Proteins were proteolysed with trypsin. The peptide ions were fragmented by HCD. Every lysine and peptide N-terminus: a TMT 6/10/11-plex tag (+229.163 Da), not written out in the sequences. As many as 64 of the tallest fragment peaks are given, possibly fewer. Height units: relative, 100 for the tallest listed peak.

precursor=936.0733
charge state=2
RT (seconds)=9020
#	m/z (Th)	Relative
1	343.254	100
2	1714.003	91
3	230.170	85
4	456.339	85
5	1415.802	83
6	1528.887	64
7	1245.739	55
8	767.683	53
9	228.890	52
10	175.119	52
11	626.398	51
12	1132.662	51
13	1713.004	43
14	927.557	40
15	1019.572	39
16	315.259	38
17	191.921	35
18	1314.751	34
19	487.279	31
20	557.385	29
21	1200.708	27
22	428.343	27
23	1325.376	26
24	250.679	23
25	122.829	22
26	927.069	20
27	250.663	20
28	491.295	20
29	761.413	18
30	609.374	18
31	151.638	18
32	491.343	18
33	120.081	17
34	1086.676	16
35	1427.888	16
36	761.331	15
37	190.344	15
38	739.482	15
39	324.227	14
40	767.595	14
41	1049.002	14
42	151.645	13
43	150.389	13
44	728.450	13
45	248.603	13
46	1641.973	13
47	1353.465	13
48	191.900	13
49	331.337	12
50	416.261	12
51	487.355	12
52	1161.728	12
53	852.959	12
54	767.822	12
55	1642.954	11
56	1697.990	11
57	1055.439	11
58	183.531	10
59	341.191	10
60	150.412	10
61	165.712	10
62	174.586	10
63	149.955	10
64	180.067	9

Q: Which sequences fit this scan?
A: LITNGGSFILPILQR
Match confidence: firm
Alternatives: none in contention

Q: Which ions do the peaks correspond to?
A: {"y1 +R": 175.119, "y3 +LQ": 416.261, "y5 +PI": 626.398, "y6 +L": 739.482, "y9 +SFI": 1086.676, "y11 +GG": 1200.708, "y12 +N": 1314.751, "y13 +T": 1415.802, "y14 +I": 1528.887, "b1 +L": 343.254, "b2 +I": 456.339, "b3 +T": 557.385, "b5 +NG": 728.450, "b8 +GSF": 1019.572, "b9 +I": 1132.662, "b10 +L": 1245.739, "y5-NH3": 609.374, "a1": 315.259, "a2": 428.343, "precursor-H2O++": 927.069, "precursor-NH3++": 927.557, "int. ILP": 324.227, "Imm-F": 120.081, "whole tag": 230.170}